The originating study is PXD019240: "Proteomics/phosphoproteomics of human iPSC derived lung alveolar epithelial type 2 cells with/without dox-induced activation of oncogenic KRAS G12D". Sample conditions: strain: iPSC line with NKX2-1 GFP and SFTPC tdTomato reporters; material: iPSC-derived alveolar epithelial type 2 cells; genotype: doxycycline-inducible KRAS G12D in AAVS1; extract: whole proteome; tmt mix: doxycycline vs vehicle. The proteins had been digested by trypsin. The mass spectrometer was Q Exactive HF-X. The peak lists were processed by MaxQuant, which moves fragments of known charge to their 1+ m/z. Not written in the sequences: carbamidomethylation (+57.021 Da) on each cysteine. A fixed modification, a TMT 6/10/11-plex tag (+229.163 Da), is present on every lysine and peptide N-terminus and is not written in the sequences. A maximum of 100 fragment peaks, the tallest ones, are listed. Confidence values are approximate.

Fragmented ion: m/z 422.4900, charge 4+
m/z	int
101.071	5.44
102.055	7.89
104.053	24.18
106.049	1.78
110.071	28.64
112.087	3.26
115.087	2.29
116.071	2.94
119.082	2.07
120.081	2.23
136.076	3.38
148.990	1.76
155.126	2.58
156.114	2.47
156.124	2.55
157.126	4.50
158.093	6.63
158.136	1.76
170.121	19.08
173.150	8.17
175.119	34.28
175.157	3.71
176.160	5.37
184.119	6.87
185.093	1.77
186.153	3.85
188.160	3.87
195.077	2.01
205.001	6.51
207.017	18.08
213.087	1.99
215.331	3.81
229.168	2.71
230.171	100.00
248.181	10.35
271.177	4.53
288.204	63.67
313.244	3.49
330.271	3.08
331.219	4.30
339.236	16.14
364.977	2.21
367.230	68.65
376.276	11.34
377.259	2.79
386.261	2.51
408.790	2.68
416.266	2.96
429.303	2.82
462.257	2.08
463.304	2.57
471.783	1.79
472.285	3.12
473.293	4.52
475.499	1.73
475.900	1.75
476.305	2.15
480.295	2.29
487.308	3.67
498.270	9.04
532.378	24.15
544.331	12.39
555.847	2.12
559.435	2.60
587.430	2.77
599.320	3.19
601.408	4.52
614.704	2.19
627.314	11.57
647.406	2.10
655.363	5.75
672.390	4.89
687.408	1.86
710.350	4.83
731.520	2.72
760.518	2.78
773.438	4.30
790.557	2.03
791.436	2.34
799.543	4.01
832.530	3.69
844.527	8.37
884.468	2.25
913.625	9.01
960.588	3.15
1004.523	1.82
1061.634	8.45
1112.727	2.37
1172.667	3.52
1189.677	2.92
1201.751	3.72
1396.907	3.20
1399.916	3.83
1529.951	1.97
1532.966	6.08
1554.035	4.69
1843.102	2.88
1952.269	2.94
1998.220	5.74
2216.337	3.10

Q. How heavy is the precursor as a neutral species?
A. The value is 1685.931 Da, the product of (m/z − 1.00728) and 4.

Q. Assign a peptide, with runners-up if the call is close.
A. HMETQAKDLR
Estimated confidence: confident, 99%

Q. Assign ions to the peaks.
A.
ion	m/z
cleaved tag	230.171
b1+	367.230
y2+	288.204
y1+	175.119
immonium H	110.071
immonium M	104.053
a1+	339.236
int(AKD)	544.331
b3+	627.314
b2+	498.270
immonium E	102.055
b1++	184.119
y1-NH3+	158.093
immonium Q	101.071
int(QAKD)	672.390
b4-H2O+	710.350
y2-NH3+	271.177
immonium R-NH3	112.087
a3+	599.320
y5++	416.266
y8+	1189.677
y6++	480.295
y6-NH3++	471.783